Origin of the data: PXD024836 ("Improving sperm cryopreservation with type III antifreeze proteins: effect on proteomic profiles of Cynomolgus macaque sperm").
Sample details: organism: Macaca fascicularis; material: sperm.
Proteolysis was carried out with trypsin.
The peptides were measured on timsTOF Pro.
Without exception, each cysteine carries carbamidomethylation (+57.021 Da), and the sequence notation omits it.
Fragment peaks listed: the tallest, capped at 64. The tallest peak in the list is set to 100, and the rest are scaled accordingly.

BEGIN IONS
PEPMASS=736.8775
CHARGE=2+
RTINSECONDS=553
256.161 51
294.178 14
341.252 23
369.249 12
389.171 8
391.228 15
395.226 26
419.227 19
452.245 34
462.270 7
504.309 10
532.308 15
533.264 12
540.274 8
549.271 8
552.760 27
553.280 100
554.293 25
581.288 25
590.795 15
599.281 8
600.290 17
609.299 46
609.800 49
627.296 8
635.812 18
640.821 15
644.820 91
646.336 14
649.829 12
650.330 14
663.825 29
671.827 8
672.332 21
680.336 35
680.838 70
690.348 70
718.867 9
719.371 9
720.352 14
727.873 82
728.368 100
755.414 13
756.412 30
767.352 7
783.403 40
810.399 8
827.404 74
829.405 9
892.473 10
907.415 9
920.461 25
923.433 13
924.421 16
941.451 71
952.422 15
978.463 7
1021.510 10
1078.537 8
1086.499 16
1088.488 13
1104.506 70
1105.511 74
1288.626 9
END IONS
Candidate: LAALYNHHTGTFK - very strong, 99%
Modifications: none | Molecular formula: C68H101N19O18 | Calculated mass: 1471.7572 Da | Mass error: -11.4 ppm | Cleavages seen: 12 of 12
Fragment ions:
  256.16 b3+
  294.18 y2+
  341.25 a4+
  369.25 b4+
  395.23 y3+
  419.23 AALY internal
  452.25 y4+
  504.31 a5+
  532.31 b5+
  552.76 y9++
  581.29 b11-H2O++
  600.29 y10-H2O++
  609.30 y10++
  609.80 y10++ M+1
  635.81 y11-H2O++
  644.82 y11++
  663.83 b12++
  671.83 y12-NH3++
  672.33 y6-H2O+
  680.34 y12++
  690.35 y6+
  727.87 prec-H2O++
  728.37 prec-NH3++
  755.41 a7+
  783.40 b7+
  827.40 y7+
  892.47 a8+
  920.46 b8+
  923.43 y8-H2O+
  924.42 y8-NH3+
  941.45 y8+
  1021.51 b9+
  1078.54 b10+
  1086.50 y9-H2O+
  1104.51 y9+
  1105.51 y9+ M+1
  1288.63 y11+